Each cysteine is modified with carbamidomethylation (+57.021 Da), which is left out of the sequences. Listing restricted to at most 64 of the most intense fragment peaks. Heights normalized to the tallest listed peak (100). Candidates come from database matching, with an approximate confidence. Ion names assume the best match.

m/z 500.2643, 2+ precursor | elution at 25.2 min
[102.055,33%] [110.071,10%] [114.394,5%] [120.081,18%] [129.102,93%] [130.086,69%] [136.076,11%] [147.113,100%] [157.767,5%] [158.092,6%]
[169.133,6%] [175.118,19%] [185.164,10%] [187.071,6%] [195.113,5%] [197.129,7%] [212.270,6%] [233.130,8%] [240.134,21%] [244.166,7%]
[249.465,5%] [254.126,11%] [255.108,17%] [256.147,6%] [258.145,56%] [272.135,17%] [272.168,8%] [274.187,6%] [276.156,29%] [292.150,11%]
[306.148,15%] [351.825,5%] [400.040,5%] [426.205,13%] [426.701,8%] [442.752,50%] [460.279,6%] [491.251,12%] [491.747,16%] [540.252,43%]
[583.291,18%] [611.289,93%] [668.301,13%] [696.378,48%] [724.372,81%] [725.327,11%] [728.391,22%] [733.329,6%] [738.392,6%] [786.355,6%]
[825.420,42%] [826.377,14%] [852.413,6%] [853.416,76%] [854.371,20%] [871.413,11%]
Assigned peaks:
147.11,y1
276.16,y2
460.28,y4
728.39,y7
442.75,y8++
272.14,b2
426.21,b4
540.25,b5
611.29,b6
306.15,b6++
724.37,b7
853.42,b8
129.10,y1-H2O
130.09,y1-NH3
258.15,y2-H2O
254.13,b2-H2O
255.11,b2-NH3
583.29,a6
696.38,a7
825.42,a8
491.75,prec-NH3++
102.06,immonium E
Match: N(deam)RPGNALEK - 0.99
Modified residues: deamidation on N1 | Chemical formula: C41H70N14O15 | From protein: Cytochrome b-c1 complex subunit 1, mitochondrial (Uqcrc1, Q9CZ13) | Species: Mus musculus | Measured neutral mass: 998.514 Da

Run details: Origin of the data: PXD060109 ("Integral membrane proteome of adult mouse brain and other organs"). Organism of origin: Mus musculus. Sample details: genotype: wild type; material: kidney; extract: integral membrane fraction (carbonate-extracted); time: adult. Protease: trypsin.